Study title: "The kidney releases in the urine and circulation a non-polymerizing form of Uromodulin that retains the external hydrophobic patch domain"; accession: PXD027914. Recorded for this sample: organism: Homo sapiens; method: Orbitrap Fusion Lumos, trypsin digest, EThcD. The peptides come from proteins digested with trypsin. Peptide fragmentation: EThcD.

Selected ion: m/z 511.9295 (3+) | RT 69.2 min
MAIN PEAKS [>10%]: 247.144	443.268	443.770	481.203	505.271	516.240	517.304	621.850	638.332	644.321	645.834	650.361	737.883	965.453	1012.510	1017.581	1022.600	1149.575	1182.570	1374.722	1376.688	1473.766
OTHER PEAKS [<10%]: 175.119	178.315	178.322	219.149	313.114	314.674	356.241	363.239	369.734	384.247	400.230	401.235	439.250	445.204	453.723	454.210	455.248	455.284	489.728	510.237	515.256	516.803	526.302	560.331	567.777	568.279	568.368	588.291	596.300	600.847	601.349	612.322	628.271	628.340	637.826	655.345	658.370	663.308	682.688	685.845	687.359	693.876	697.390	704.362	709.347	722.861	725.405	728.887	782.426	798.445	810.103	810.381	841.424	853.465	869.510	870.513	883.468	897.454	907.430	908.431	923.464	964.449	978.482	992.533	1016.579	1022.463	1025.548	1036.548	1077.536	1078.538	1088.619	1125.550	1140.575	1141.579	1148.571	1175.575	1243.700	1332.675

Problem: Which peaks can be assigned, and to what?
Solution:
y1	175.119
y3	400.230
y4	515.256
y5	628.340
y5(2+)	314.674
y7	798.445
y11(2+)	644.321
z5	612.322
z6	725.405
z7	782.426
z8	897.454
z9	1025.548
z10	1140.575
z12(2+)	685.845
b2	247.144
b8(2+)	453.723
b10(2+)	567.777
c4	510.237
c5	638.332
c7	810.381
c8	923.464
c9	1036.548
c12	1376.688
z10+H	1141.579
a2	219.149
b10(2+) isotope	568.279

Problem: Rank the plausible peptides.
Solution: FVMDKDGILDPQR
Assignment confidence: 0.99

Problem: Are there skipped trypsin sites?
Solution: Cleavage did not occur after K5; the total is 1.

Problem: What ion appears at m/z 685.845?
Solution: The m/z 685.845 peak is z12(2+), meaning the last 12 residues (VMDKDGILDPQR), charge 2+.